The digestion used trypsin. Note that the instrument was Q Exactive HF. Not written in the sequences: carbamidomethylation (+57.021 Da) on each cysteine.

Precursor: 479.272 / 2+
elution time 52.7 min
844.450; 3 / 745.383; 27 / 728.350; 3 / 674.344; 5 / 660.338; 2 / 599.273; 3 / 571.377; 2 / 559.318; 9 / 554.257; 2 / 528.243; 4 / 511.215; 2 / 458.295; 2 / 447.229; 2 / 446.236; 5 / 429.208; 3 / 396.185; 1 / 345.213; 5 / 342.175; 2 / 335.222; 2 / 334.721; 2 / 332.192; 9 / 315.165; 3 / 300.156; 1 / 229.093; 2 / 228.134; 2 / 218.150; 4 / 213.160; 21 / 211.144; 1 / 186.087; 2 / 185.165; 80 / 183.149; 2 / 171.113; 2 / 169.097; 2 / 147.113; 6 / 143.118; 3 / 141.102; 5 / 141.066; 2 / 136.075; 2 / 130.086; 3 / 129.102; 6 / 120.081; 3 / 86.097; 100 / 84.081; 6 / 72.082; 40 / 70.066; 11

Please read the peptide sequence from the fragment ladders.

The neutral mass is 956.529 Da for the 2+ precursor at m/z 479.272.

y ladder, starting at 19.018 for water plus a proton, read from the C-terminus:
y1 147.113: +128.095 = K
y2 218.150: +71.037 = A
y3 332.192: +114.042 = N
y4 446.236: +114.044 = N
y5 559.318: +113.082 = L/I
y6 674.344: +115.026 = D
y7 745.383: +71.039 = A
y8 844.450: +99.067 = V
Last y ion to whole peptide (MH+): 113.09 = L/I

LVADLNNAK is the matched peptide, and its calculated mass is 956.529 Da. The steps do not tell L from I, so the letters chosen there are not shown by the ladders.

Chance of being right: 99%
Fragment annotation:
ion	m/z
imm V	72.082
imm K-NH3	84.081
imm L/I	86.097
y1-H2O+	129.102
y1-NH3+	130.086
VA-CO internal	143.118
y1+	147.113
VA internal	171.113
a2+	185.165
NA internal	186.087
b2+	213.160
y2+	218.150
LN internal	228.134
NN internal	229.093
ADL internal	300.156
y3-NH3+	315.165
y3+	332.192
LNN internal	342.175
y4-NH3+	429.208
y4+	446.236
y5+	559.318
y6+	674.344
y7-NH3+	728.350
y7+	745.383
y8+	844.450